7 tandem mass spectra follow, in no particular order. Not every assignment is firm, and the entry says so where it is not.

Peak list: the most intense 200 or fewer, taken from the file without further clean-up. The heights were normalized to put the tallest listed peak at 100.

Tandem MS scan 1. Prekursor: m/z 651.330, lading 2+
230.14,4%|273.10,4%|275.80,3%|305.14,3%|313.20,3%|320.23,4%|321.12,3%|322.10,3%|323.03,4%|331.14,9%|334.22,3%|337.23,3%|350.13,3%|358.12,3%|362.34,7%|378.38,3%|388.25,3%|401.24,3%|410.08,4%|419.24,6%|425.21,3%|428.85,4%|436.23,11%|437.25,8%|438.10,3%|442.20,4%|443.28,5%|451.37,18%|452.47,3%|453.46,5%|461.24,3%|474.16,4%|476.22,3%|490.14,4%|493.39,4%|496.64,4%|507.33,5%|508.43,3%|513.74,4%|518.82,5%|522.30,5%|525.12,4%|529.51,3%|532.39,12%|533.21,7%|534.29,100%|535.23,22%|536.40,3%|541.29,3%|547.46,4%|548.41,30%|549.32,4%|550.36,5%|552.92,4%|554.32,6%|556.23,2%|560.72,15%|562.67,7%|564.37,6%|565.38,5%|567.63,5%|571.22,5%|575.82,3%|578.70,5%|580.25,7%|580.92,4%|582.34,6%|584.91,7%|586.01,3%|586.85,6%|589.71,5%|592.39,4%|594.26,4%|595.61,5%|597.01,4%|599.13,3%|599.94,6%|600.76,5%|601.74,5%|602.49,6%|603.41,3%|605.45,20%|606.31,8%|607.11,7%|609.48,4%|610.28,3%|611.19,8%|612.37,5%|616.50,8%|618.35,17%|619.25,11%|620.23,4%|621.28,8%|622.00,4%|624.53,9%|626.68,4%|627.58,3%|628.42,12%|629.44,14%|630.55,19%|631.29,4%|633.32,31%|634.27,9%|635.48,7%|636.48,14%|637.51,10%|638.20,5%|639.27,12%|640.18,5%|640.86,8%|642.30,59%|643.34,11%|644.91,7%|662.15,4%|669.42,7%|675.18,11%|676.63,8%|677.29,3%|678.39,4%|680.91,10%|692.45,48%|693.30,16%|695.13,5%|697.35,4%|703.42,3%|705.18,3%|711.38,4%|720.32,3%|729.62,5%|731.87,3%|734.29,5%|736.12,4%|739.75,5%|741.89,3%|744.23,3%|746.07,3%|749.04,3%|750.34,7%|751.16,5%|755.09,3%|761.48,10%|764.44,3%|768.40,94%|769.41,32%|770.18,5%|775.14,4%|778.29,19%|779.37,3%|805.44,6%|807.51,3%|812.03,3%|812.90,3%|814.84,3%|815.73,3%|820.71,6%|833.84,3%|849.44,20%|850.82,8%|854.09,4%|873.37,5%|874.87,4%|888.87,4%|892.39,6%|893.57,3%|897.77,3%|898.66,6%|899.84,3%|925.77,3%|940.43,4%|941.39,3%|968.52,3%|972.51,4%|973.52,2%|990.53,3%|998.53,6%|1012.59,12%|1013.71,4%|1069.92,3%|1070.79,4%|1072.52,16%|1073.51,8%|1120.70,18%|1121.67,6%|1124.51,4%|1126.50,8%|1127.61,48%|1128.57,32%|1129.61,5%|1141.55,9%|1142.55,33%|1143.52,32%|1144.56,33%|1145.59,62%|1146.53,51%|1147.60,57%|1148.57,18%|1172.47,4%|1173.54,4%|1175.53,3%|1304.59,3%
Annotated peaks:
ion	m/z
y6	768.40
y8 +GD	940.43
b2 +[TMTpro]-GG	419.24
b3 +D	534.29
b5 +LM	778.29
b6 +A	849.44
b7 +Y	1012.59
b8 +D	1127.61
y3-NH3	436.23
b2-H2O	401.24
b4-H2O	629.44
a1	334.22
parent-H2O 2+	642.30
b3 isotope	535.23
y6 isotope	769.41
b5 isotope	779.37
y8 isotope	941.39
b7 isotope	1013.71
b8 isotope	1128.57
Possible sequences: {"[TMTpro]-GGDLMAYDR": 0.75}
Precursor neutral mass: 1300.645 Da

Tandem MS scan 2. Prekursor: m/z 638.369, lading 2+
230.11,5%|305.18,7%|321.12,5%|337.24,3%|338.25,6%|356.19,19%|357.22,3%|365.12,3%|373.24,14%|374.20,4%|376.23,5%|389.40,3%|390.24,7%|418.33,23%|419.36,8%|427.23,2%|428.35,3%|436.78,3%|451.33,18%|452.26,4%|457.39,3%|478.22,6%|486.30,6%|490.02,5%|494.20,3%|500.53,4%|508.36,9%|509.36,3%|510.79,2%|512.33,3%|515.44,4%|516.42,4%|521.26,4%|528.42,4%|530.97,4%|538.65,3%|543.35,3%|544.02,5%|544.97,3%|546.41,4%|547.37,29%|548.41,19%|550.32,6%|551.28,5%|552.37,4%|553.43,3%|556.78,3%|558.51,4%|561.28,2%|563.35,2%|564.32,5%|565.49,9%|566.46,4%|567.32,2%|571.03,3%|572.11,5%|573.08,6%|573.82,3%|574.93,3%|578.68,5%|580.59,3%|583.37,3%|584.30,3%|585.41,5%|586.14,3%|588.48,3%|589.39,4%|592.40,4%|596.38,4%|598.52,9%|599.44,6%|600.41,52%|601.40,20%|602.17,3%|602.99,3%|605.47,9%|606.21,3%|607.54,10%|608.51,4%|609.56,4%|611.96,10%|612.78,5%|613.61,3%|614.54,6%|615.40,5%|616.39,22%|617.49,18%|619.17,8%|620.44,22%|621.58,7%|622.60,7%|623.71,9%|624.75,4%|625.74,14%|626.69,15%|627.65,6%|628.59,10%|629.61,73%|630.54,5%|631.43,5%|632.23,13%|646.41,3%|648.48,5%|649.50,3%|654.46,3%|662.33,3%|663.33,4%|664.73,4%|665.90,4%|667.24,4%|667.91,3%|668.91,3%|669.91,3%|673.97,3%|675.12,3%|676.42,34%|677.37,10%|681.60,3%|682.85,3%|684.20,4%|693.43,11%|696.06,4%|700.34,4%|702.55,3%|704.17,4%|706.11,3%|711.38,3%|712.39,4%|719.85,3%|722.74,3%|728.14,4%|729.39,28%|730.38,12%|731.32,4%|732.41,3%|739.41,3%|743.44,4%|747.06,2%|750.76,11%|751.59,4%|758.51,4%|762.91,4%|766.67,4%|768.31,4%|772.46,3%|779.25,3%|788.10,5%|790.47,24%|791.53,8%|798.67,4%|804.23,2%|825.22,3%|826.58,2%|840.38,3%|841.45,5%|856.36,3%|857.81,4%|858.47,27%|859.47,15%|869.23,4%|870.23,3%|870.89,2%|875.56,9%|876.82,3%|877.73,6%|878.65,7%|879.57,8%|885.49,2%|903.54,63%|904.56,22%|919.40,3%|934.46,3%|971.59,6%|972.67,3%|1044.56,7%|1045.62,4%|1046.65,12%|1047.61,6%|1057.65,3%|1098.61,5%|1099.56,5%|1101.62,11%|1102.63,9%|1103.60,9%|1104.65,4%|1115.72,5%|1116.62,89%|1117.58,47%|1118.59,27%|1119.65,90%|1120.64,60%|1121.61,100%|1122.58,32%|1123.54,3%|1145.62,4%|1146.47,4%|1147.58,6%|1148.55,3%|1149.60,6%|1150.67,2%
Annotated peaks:
ion	m/z
y3 +PTR	373.24
y4 +L	486.30
y5 +N	600.41
y6 +E	729.39
y7 +E	858.47
b1 +[TMTpro]-L	418.33
b2 +E	547.37
b3 +E	676.42
b4 +N	790.47
b5 +L	903.54
b7 +PT	1101.62
b4-H2O	772.46
b5-H2O	885.49
a5	875.56
y3-NH3 or y6-H2O 2+	356.19
parent-H2O 2+	629.61
y3 isotope	374.20
b1 isotope	419.36
y5 isotope	601.40
b3 isotope	677.37
y6 isotope	730.38
b4 isotope	791.53
y7 isotope	859.47
b5 isotope	904.56
b7 isotope	1102.63
Possible sequences: {"[TMTpro]-LEENLPTR": 0.85}
Calculated monoisotopic mass: 1274.7155 Da; Source protein: C2 domain-containing protein 5 (C2CD5, Q86YS7); Precursor neutral mass: 1274.723 Da; Residues the ladder does not order: P6-T7

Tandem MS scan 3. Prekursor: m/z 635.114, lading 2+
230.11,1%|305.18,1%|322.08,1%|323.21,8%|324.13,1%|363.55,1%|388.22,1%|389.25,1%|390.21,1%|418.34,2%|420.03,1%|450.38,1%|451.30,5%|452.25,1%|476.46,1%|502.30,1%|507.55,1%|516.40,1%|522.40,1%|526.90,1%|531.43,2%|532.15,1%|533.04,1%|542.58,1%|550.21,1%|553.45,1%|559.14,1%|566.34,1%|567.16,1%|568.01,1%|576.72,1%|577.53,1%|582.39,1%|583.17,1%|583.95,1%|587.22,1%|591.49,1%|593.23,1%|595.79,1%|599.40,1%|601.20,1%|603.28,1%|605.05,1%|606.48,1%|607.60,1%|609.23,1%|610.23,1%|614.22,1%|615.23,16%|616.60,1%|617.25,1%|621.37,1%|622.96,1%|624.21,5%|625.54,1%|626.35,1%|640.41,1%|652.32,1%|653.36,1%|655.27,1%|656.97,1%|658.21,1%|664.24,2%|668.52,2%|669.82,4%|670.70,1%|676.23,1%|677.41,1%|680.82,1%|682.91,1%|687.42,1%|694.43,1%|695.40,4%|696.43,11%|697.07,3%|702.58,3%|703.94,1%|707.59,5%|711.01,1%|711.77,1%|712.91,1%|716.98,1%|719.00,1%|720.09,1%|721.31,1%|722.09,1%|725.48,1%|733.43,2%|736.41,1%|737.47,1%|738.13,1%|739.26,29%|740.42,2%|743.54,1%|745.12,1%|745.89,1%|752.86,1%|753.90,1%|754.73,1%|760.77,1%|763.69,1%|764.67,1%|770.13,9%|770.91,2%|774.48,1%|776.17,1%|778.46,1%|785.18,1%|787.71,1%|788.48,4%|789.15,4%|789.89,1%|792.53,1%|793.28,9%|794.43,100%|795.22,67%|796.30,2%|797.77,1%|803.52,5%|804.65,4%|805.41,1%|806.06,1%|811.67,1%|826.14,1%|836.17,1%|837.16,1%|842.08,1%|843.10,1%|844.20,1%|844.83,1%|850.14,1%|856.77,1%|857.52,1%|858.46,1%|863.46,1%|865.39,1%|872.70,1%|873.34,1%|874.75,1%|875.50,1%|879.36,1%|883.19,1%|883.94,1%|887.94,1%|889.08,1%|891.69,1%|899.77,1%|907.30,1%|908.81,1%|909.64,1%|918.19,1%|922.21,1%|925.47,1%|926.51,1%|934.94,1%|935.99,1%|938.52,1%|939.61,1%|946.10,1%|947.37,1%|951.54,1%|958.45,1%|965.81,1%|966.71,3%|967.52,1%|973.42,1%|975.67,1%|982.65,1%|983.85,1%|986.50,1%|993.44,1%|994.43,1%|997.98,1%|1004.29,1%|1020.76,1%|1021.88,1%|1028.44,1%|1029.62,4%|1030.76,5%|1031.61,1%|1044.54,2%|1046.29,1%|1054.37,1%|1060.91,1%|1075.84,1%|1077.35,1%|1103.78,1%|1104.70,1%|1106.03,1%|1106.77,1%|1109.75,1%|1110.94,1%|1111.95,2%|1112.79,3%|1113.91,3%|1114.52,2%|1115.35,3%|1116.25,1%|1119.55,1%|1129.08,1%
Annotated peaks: no assignments
Possible sequences: none found
Precursor neutral mass: 1268.213 Da

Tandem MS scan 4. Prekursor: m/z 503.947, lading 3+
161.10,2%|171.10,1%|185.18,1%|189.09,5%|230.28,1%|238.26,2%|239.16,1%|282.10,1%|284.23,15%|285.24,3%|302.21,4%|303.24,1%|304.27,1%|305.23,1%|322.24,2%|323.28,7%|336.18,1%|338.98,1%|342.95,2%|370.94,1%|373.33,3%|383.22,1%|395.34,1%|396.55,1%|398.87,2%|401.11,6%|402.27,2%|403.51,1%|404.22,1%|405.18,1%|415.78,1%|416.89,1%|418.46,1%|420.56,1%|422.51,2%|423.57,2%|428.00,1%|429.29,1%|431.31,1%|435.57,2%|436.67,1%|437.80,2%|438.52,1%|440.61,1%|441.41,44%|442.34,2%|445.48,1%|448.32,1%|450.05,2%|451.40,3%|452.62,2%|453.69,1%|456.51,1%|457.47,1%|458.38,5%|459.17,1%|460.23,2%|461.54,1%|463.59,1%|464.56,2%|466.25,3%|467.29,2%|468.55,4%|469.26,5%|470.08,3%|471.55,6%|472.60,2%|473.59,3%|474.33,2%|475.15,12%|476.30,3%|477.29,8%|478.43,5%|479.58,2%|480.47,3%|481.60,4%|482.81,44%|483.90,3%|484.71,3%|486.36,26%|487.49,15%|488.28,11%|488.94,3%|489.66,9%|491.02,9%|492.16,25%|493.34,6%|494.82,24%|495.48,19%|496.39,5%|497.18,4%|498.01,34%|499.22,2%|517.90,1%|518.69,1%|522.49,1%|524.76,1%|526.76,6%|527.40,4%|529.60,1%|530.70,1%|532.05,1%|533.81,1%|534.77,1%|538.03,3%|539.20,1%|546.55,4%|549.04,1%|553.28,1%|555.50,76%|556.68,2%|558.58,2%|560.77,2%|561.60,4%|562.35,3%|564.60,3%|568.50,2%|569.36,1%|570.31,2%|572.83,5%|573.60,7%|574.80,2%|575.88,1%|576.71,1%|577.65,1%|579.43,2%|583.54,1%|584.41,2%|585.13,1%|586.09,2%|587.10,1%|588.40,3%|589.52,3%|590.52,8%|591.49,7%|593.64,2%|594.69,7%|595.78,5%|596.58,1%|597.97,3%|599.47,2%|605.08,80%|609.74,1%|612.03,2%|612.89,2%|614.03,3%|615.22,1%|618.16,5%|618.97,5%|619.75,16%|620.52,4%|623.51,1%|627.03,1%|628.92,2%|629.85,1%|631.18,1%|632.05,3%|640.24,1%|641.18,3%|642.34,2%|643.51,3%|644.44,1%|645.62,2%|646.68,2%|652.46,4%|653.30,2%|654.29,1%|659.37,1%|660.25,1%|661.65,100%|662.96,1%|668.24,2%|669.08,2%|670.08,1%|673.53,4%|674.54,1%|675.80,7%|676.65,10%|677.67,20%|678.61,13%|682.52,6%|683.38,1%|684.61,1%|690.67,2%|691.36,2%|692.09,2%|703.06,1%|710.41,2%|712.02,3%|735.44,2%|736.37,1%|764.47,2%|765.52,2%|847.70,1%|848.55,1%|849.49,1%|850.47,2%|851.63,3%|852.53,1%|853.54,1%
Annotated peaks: no assignments
Possible sequences: unidentified
Precursor neutral mass: 1508.819 Da

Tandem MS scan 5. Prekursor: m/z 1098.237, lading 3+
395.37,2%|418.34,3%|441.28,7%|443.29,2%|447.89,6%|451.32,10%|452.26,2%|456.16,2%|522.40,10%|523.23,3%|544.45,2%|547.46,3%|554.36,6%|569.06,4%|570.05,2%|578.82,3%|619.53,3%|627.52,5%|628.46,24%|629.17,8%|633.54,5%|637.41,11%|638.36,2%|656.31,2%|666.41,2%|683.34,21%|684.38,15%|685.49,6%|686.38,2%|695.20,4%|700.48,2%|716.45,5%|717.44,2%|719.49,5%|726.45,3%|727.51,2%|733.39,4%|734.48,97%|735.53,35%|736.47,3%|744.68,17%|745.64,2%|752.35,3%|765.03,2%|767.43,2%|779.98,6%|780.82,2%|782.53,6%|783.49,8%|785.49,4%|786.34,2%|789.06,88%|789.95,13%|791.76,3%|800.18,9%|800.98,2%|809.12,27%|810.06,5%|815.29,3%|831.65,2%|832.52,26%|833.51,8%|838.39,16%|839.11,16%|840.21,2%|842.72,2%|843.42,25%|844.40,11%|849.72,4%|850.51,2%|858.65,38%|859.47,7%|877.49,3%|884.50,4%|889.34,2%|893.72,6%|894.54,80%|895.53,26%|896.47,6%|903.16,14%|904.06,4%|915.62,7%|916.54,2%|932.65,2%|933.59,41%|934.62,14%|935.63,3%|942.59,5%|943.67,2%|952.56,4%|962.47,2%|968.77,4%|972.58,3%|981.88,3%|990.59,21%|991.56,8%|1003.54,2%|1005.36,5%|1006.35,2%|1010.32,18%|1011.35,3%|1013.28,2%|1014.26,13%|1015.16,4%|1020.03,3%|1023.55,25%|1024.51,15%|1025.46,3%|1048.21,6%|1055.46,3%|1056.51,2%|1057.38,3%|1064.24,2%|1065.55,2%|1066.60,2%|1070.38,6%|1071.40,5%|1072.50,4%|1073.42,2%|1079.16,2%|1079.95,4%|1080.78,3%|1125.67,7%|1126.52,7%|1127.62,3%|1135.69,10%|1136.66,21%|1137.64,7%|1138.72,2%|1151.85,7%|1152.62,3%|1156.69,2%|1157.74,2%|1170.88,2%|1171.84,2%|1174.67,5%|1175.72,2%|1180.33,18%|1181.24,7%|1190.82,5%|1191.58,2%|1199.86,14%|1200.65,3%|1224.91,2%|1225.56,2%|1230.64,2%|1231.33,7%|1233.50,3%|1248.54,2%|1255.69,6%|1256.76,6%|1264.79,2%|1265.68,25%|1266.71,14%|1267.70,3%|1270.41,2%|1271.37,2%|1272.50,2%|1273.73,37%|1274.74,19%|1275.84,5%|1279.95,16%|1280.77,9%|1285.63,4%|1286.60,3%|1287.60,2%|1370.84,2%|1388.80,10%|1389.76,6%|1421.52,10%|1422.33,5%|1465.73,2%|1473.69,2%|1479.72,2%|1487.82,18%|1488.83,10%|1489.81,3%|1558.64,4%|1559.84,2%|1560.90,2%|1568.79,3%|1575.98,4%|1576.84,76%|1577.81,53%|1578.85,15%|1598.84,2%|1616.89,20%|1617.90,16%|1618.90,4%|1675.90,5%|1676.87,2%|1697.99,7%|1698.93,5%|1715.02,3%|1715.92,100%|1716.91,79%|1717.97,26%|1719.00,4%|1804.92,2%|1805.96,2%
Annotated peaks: no assignments
Possible sequences: none found
Precursor neutral mass: 3291.689 Da

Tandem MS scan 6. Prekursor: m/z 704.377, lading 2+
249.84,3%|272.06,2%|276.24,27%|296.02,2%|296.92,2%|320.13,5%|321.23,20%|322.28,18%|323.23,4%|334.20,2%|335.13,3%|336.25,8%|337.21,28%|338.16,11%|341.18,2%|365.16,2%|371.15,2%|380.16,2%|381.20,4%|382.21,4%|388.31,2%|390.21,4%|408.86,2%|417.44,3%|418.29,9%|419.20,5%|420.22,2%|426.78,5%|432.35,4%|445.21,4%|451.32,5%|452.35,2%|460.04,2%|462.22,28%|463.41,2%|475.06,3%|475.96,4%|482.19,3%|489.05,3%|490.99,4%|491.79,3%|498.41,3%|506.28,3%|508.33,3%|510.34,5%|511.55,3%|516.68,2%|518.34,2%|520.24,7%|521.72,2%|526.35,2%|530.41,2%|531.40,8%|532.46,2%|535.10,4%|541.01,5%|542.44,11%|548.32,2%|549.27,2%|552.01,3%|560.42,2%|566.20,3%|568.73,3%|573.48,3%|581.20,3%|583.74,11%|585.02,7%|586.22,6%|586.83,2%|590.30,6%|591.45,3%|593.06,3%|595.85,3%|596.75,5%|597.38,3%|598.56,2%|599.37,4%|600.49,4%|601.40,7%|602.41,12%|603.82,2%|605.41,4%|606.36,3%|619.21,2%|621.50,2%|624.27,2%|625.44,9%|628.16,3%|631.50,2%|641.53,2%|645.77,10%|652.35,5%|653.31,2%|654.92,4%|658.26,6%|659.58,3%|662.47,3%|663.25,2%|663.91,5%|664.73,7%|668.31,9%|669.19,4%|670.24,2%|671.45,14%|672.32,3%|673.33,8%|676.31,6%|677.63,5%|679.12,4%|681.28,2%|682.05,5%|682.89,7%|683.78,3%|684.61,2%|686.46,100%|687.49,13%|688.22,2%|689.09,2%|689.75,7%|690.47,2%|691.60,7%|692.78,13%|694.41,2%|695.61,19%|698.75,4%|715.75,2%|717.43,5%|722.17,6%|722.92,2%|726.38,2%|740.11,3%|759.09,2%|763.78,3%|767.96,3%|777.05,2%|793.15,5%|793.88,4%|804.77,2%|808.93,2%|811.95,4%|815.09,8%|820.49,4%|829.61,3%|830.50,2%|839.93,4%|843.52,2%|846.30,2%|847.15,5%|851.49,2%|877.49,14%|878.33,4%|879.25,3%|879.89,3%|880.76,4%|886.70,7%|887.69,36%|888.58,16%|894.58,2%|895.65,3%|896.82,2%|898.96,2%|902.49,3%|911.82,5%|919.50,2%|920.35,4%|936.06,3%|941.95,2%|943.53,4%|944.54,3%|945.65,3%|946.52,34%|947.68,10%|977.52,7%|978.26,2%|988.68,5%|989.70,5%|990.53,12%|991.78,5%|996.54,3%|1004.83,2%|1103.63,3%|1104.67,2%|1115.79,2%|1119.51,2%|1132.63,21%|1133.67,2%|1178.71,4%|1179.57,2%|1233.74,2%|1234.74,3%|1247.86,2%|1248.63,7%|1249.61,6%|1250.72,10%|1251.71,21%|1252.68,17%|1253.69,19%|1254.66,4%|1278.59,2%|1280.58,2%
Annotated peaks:
ion	m/z
y2 +TR	276.24
y4 +GE	462.22
y8	877.49
y9 +L	990.53
b1 +[TMTpro]-L	418.29
b2 +L	531.40
b4 +GE	717.43
b6 +ND	946.52
b8 +GE	1132.63
b9 +T	1233.74
y6-H2O	673.33
y6-H2O 2+	337.21
parent-H2O 2+	695.61
y4 isotope	463.41
b2 isotope	532.46
y8 isotope	878.33
b6 isotope	947.68
b8 isotope	1133.67
Possible sequences: {"[TMTpro]-LLGENDGETR": 0.65}
Precursor neutral mass: 1406.739 Da

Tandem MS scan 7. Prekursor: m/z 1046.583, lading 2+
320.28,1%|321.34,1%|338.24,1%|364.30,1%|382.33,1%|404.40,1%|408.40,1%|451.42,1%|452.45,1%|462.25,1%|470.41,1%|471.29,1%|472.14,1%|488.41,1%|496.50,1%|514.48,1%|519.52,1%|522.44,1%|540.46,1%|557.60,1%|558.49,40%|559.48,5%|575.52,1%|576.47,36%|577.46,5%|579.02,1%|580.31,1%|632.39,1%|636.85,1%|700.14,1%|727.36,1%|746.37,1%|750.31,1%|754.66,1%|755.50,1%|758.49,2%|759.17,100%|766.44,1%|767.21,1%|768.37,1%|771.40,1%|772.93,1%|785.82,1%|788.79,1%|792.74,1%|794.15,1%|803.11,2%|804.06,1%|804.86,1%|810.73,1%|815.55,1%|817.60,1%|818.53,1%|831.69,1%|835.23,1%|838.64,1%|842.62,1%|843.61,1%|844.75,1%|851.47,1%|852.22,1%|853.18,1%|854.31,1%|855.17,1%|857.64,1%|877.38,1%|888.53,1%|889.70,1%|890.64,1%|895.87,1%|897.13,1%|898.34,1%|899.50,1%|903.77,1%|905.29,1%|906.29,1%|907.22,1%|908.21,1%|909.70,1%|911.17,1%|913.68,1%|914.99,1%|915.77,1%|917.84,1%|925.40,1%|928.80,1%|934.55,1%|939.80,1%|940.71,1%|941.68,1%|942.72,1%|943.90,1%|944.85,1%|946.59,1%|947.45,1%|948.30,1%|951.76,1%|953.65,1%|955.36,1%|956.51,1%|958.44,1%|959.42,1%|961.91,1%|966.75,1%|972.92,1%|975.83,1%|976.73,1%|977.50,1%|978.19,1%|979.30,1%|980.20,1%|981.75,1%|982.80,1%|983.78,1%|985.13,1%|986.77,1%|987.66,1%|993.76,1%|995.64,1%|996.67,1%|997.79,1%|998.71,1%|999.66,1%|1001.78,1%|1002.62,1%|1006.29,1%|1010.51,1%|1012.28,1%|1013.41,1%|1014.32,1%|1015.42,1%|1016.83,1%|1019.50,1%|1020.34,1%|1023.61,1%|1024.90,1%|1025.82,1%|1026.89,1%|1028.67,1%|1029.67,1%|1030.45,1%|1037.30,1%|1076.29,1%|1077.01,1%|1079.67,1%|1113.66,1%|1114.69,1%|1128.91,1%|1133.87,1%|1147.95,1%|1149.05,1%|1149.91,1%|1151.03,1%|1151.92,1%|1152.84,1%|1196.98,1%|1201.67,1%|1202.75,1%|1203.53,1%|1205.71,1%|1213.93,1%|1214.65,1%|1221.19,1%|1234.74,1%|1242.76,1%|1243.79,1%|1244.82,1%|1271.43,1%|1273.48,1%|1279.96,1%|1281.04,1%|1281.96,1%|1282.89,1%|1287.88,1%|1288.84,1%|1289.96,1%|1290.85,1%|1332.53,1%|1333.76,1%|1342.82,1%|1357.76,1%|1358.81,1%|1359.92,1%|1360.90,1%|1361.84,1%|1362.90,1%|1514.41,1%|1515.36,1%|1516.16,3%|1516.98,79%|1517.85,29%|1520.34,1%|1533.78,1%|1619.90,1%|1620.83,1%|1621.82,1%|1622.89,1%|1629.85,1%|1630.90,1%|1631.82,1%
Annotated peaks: no assignments
Possible sequences: no peptide assigned
Precursor neutral mass: 2091.151 Da

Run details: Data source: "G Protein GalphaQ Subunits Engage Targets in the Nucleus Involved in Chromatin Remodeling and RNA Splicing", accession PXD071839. Organism: Homo sapiens. Proximity labeling screen to identify signaling partners of the G protein alpha subunit Galphaq in HEK293A cells using TurboID fused to wild-type or constitutively active (Q209L) Galphaq, with a plasma membrane-targeted TurboID-CaaX as a non-specific control, each in triplicate. Biotinylated proteins were captured by streptavidin and quantified by TMT10plex multiplexed LC-MS/MS. Proteins were proteolysed with trypsin. Instrument: Orbitrap Fusion, CID. Fragment m/z values are accurate only to about 0.5.